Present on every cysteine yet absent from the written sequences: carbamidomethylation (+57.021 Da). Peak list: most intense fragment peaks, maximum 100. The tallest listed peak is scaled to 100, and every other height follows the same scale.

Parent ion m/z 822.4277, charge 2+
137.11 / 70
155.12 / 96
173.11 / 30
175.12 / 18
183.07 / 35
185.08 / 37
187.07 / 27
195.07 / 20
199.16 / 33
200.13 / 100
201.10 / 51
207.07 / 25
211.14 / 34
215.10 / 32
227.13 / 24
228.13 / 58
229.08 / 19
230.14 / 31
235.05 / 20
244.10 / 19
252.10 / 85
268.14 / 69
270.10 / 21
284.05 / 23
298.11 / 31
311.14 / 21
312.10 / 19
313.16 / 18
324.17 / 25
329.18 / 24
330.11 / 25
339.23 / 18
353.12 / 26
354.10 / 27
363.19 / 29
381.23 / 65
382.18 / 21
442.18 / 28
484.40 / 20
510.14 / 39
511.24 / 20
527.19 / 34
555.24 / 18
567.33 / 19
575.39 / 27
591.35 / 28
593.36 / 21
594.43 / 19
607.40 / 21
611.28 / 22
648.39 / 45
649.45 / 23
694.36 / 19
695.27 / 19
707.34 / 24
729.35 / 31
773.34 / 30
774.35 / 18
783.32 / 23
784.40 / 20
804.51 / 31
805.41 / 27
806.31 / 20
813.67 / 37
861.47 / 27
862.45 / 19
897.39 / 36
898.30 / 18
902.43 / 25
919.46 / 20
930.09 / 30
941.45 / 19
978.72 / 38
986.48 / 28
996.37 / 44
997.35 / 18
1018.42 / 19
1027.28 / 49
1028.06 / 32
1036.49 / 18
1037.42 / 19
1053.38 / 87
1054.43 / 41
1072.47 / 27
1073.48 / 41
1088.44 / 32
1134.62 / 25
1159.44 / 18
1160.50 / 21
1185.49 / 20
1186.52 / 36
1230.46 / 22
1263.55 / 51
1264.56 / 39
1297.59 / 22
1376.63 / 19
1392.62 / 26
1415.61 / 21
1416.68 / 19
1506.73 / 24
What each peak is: 155.12 = y1, 268.14 = y2, 381.23 = y3, 591.35 = y5, 648.39 = y6, 861.47 = y8, 1134.62 = y11, 1392.62 = y13, 1506.73 = y14, 252.10 = b2, 510.14 = b4, 611.28 = b5, 783.32 = b7, 897.39 = b8, 996.37 = b9, 1053.38 = b10, 527.19 = b10 2+, 1376.63 = b13, 137.11 = y1-H2O, 235.05 = b2-NH3, 353.12 = a3, 363.19 = b3-H2O or y3-H2O, 1263.55 = b12 or y12, 813.67 = p-H2O 2+, 382.18 = y3 iso1, 649.45 = y6 iso1, 862.45 = y8 iso1, 898.30 = b8 iso1, 997.35 = b9 iso1, 1054.43 = b10 iso1
Peptide call: HNEETGDNVGPLIIK(+8.01) (99%)
Modifications: a heavy SILAC label on K15
Molecular formula: C64[13C]6H114N18[15N]2O25
Calculated monoisotopic mass: 1642.8406 Da
Error: +0.2 ppm
Bonds covered: 11 of 14
Protein: CDGSH iron-sulfur domain-containing protein 1 (CISD1, Q9NZ45)
Protein positions: 90-104
Measured neutral mass: 1642.841 Da

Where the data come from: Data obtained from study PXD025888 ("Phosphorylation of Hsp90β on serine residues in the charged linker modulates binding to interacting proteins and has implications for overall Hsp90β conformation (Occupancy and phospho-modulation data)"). Taxonomy: Homo sapiens. Analysis was carried out on Orbitrap Fusion. Fragment m/z values are accurate only to about 0.5.